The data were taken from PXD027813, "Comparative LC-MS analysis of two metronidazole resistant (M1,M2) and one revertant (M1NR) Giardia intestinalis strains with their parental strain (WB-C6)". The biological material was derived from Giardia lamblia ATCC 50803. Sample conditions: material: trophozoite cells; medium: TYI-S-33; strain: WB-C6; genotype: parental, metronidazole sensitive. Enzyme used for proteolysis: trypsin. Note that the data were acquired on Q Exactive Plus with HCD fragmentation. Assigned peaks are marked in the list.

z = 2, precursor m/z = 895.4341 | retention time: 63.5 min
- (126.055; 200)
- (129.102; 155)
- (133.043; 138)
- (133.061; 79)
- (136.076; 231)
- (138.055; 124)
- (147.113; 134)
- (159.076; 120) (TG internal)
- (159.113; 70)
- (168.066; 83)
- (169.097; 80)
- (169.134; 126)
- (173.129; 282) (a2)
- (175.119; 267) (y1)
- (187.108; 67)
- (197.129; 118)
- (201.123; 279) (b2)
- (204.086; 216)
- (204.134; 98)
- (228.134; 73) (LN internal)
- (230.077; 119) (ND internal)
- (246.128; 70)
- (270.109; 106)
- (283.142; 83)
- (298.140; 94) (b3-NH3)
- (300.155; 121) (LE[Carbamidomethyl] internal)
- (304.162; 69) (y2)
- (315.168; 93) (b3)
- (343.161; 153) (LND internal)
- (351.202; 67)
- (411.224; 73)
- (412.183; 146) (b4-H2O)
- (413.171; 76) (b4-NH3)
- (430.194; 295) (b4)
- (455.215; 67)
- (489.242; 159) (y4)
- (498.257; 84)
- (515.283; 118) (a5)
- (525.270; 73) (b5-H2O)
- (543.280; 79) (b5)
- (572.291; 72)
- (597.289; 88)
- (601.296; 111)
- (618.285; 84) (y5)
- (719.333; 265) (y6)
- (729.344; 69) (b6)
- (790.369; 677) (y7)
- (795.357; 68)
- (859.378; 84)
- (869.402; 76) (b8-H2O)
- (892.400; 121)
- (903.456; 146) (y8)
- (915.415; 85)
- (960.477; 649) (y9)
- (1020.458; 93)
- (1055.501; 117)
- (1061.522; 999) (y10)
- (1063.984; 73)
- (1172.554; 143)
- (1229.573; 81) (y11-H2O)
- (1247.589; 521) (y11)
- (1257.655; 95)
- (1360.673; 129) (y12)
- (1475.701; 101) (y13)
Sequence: SLNDLE[Carbamidomethyl]TGIATENAER (prob. 45%); alternatively SLNDLE[Carbamidomethyl]TGLATENAER (prob. 45%)
The sequence fits with Ile and with Leu.